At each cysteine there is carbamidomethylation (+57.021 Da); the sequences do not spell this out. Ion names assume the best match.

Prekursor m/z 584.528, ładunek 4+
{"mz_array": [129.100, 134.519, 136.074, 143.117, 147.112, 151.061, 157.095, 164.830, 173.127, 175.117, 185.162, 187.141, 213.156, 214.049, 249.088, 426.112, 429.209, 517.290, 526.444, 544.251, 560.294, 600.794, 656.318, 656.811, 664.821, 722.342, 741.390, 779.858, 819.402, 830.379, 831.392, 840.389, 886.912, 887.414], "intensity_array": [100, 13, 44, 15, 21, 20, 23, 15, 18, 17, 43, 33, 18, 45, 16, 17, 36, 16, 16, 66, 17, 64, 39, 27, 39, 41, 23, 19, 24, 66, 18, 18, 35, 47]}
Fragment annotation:
  175.12 y1
  429.21 y6(2+)
  544.25 y8(2+)
  600.79 y9(2+)
  664.82 y10(2+)
  722.34 y11(2+)
  779.86 y12(2+)
  830.38 y13(2+)
  886.91 y14(2+)
  249.09 b2
  840.39 y6-NH3
  656.32 y10-NH3(2+)
  136.07 immonium Y
  887.41 y14(2+) 13C
Proposed sequence: TM(+15.99)ADKLTDDQITEYRESFR
Assignment confidence: 99%
Other contenders: nothing close
PTMs: oxidation on M2
Formula: C98H155N27O37S
Stretches of unproven order: T1-M2, A3-K5, T12-E13, Y14-F18

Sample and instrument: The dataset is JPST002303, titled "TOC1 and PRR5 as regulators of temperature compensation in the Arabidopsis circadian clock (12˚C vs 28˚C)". Organism: Arabidopsis thaliana. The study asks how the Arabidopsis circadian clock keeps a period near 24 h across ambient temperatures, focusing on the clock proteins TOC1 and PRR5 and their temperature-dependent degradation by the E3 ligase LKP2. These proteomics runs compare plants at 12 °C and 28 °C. Digest: trypsin. Which instrument and fragmentation? Orbitrap Exploris 480 and HCD.